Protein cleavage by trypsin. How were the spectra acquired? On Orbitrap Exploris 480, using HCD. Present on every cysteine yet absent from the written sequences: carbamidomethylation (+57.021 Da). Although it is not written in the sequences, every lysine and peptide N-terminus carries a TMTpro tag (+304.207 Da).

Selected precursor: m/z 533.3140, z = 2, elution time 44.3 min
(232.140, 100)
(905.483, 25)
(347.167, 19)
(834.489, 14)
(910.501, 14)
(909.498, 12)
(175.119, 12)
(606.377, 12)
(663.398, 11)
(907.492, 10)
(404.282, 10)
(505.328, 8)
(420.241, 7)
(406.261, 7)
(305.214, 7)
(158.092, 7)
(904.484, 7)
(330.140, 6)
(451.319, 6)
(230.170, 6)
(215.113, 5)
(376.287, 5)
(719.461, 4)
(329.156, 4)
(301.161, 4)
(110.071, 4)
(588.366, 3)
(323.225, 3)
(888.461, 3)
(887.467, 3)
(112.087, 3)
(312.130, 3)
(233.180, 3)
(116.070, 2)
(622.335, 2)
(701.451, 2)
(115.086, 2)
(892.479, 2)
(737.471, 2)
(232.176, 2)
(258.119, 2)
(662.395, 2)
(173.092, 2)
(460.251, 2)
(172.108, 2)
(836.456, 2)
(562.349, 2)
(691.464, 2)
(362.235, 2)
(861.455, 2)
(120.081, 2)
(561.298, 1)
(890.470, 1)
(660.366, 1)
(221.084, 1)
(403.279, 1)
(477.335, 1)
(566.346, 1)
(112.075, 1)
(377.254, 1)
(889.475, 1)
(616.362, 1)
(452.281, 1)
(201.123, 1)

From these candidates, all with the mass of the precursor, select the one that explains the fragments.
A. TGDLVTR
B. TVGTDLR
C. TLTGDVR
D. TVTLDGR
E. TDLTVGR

Final answer: D, TVTLDGR. b and y ions matched in the spectrum: 3 for A, 7 for B, 3 for C, 11 for D and 5 for E.

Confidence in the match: 99%
Ion assignments:
  175.119 y1
  232.140 y2
  347.167 y3
  460.251 y4
  561.298 y5
  660.366 y6
  406.261 b1
  505.328 b2
  606.377 b3
  719.461 b4
  834.489 b5
  158.092 y1-NH3
  215.113 y2-NH3
  329.156 y3-H2O
  330.140 y3-NH3
  588.366 b3-H2O
  701.451 b4-H2O
  477.335 a2
  691.464 a4
  201.123 VT internal
  112.087 R-NH3 immonium
  305.214 whole tag